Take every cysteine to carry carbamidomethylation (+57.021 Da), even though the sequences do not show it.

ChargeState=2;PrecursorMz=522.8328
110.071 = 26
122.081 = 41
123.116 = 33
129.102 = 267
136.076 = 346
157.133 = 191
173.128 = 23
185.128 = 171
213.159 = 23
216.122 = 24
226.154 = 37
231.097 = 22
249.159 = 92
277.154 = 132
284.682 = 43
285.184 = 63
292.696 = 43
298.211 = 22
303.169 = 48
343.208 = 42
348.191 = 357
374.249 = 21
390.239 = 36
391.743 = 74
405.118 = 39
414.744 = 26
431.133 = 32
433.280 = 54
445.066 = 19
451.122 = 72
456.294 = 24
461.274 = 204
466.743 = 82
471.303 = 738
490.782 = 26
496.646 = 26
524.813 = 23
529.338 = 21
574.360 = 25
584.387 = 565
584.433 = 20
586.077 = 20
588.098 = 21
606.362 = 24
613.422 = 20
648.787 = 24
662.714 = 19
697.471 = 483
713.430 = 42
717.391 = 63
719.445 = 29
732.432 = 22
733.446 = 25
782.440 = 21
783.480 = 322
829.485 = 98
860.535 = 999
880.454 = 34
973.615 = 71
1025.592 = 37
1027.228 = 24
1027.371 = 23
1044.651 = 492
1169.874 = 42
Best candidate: ALYLLPARK - 99%
PTMs: none
Chemical formula: C50H85N13O11
Calculated monoisotopic mass: 1043.6492 Da
Bond coverage: 6 of 8
Source protein: Delta(14)-sterol reductase TM7SF2 (TM7SF2, O76062)
Protein positions: 75-83
Organism: Homo sapiens
Neutral mass: 1043.651 Da
Assigned peaks: 374.249 -> y3 | 471.303 -> y4 | 584.387 -> y5 | 292.696 -> y5^2 | 697.471 -> y6 | 860.535 -> y7 | 973.615 -> y8 | 185.128 -> b2 | 348.191 -> b3 | 461.274 -> b4 | 574.360 -> b5 | 129.102 -> y1-H2O | 157.133 -> a2 | 433.280 -> a4 | 1044.651 -> precursor | 249.159 -> internal LY-CO | 277.154 -> internal LY | 390.239 -> internal LYL | 136.076 -> immonium Y

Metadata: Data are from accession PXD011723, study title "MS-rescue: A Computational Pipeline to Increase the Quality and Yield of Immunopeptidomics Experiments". This sample is of Homo sapiens origin. Sample conditions: strain: Jurkat; material: cells; health: T-cell acute lymphoblastic leukemia; treatment: lysis with sodium deoxycholate; dose: 0.25% (w/v); extract: HLA class I immunoprecipitation (W6/32); fraction: pooled odd fractions. The peptides were analyzed without enzymatic digestion. Which instrument? Orbitrap Fusion Lumos.